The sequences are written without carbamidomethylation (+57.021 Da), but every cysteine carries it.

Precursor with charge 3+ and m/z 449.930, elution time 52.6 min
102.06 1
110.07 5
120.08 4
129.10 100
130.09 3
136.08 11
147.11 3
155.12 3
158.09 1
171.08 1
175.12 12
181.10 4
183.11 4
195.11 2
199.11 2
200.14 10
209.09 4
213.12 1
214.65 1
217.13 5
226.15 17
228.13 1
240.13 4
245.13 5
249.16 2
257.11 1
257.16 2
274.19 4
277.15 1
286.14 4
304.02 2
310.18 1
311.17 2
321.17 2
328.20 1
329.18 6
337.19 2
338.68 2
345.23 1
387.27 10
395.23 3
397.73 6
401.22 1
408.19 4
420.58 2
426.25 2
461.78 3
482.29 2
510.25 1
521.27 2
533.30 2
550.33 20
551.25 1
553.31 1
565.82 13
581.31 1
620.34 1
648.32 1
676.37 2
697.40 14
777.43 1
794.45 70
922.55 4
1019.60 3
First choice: AKEPKPFYLVR, probability 0.99
Molecular formula: C65H102N16O15 | Observed mass: 1346.768 Da
Assigned peaks: E immonium (102.06), F immonium (120.08), Y immonium (136.08), y1-NH3 (158.09), y1 (175.12), b2-NH3 (183.11), b2 (200.14), PF-CO internal (217.13), PK internal (226.15), PF internal (245.13), YL-CO internal (249.16), y2-NH3 (257.16), y2 (274.19), YL internal (277.15), b3-H2O (311.17), b3 (329.18), y3 (387.27), y6++ (397.73), PFY internal (408.19), y10+++ (426.25), y7++ (461.78), PFYL internal (521.27), y4-NH3 (533.30), y4 (550.33), y9-H2O++ (565.82), PFYLV internal (620.34), y5 (697.40), y6-NH3 (777.43), y6 (794.45), y7 (922.55), y8 (1019.60)

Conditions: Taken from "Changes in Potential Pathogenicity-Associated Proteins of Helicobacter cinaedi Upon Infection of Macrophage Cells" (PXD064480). Sample source (organism): Helicobacter cinaedi CCUG 18818 = ATCC BAA-847. Conditions of this sample: strain: ATCC BAA-847. The enzyme used for digestion was trypsin. Source instrument: Q Exactive HF.